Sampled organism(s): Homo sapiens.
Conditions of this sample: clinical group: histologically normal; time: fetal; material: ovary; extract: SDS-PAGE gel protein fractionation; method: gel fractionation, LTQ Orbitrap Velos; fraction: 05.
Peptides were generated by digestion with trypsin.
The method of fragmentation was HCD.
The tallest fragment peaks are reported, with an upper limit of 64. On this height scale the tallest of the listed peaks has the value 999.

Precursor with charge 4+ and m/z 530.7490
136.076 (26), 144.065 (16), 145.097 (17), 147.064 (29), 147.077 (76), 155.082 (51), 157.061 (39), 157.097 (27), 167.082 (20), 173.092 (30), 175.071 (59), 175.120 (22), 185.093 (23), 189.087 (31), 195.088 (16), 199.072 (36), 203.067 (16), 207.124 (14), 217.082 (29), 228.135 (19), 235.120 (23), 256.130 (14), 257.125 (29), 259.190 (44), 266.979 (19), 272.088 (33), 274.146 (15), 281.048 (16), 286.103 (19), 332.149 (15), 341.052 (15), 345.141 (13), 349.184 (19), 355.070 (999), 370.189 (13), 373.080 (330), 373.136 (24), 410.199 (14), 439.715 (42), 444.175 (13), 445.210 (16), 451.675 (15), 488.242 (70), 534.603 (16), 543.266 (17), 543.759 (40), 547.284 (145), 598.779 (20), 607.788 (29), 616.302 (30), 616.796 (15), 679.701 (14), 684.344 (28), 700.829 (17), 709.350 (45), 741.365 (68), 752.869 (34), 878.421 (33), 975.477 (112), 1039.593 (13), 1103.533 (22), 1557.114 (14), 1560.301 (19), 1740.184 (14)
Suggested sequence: SSDTAGPSSVQQPHGHPTSSR
Confidence in the match: 99%
Not ruled out: none found
Monoisotopic mass: 2118.9679 Da
Mass error: -0.5 ppm
Bond coverage: 13 of 20
From protein: Rap guanine nucleotide exchange factor 2 (RAPGEF2, Q9Y4G8)
Residues: 1441-1461
Organism: Homo sapiens
Fragment matches:
136.076 26 ?
144.065 16 ?
145.097 17 ?
147.064 29 ?
147.077 76 a2
155.082 51 ?
157.061 39 b2-H2O
157.097 27 ?
167.082 20 ?
173.092 30 ?
175.071 59 b2
175.120 22 y1
185.093 23 ?
189.087 31 ?
195.088 16 ?
199.072 36 ?
203.067 16 ?
207.124 14 ?
217.082 29 ?
228.135 19 ?
235.120 23 ?
256.130 14 ?
257.125 29 ?
259.190 44 ?
266.979 19 ?
272.088 33 b3-H2O
274.146 15 y5^2
281.048 16 ?
286.103 19 ?
332.149 15 internal HGH
341.052 15 ?
345.141 13 internal DTAG
349.184 19 y3
355.070 999 ?
370.189 13 ?
373.080 330 ?
373.136 24 b4-H2O
410.199 14 ?
439.715 42 y8^2
444.175 13 b5-H2O
445.210 16 ?
451.675 15 ?
488.242 70 y9^2
534.603 16 y15^3
543.266 17 y10-H2O^2
543.759 40 y10-NH3^2
547.284 145 y5
598.779 20 ?
607.788 29 y11-NH3^2
616.302 30 y11^2
616.796 15 ?
679.701 14 ?
684.344 28 y6
700.829 17 ?
709.350 45 y13^2
741.365 68 y7
752.869 34 y14^2
878.421 33 y8
975.477 112 y9
1039.593 13 ?
1103.533 22 y10
1557.114 14 ?
1560.301 19 ?
1740.184 14 ?